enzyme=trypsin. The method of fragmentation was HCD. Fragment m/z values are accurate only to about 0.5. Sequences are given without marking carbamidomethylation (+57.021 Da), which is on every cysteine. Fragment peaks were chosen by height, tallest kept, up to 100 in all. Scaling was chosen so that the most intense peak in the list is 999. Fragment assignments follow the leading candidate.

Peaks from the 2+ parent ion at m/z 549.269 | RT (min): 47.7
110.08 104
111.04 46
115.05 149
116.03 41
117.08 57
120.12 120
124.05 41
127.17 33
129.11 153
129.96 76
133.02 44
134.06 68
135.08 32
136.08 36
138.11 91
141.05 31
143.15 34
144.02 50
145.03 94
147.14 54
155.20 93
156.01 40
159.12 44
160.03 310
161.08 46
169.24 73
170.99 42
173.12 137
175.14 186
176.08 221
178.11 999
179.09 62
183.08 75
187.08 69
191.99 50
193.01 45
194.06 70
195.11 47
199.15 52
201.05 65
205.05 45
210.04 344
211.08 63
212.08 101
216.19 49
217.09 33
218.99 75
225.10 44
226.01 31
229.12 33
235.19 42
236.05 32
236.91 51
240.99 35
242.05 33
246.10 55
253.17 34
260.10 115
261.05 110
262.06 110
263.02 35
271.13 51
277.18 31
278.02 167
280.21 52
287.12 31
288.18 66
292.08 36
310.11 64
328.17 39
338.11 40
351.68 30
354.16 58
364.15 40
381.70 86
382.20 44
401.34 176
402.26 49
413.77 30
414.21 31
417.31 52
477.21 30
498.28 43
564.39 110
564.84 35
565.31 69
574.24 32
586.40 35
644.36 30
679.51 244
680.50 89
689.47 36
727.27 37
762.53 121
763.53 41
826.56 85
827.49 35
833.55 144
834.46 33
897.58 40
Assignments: 175.14 y1 +R; 288.18 y2 +L; 401.34 y3 +L; 564.39 y4 +Y; 679.51 y5 +D; 826.56 y6 +M[+15.9949]; 897.58 y7 +A; 201.05 b2 +EA; 183.08 b2-H2O; 173.12 a2; 136.08 imm. Y; 402.26 y3 iso1; 680.50 y5 iso1; 827.49 y6 iso1
ID: EAAM[+15.9949]DYLLR (90%)
Calculated mass: 1096.5223 Da; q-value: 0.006; Order taken from the database: E1-A2